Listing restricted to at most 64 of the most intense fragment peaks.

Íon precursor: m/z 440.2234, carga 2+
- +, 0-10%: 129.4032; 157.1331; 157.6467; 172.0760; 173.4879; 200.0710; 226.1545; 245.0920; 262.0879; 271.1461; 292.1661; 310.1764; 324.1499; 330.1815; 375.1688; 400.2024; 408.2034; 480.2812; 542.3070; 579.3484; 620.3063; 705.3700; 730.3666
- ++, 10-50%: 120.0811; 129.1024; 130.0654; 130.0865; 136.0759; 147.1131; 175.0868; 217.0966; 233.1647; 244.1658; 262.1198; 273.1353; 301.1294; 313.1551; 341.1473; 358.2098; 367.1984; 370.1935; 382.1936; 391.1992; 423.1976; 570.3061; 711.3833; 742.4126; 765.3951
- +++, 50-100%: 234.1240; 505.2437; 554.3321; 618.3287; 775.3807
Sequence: NFIM(ox)NPK - 99%
Modified residues: oxidation on M4; Theoretical neutral mass: 878.4320 Da; Matched intensity: 57%; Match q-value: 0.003
Peak identities:
mz,ion
147.1131,y1
244.1658,y2
358.2098,y3
505.2437,y4
618.3287,y5
765.3951,y6
262.1198,b2
129.1024,y1-H2O
130.0865,y1-NH3
226.1545,y2-H2O
554.3321,y5-CH4SO
245.0920,b2-NH3
234.1240,a2
262.0879,int. M(ox)N
375.1688,int. IM(ox)N
120.0811,Imm-F

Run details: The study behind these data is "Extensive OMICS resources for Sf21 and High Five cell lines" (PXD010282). Species in the dataset: Spodoptera frugiperda and Trichoplusia ni. Recorded for this sample: strain: High Five; material: cells; extract: tryptic peptides, high pH reversed-phase prefractionated; method: MaxQuant Andromeda peak list, HCD FTMS. Peptides were produced with trypsin as the protease. Processing: isotope clusters collapsed and converted to charge 1; other peaks left as measured.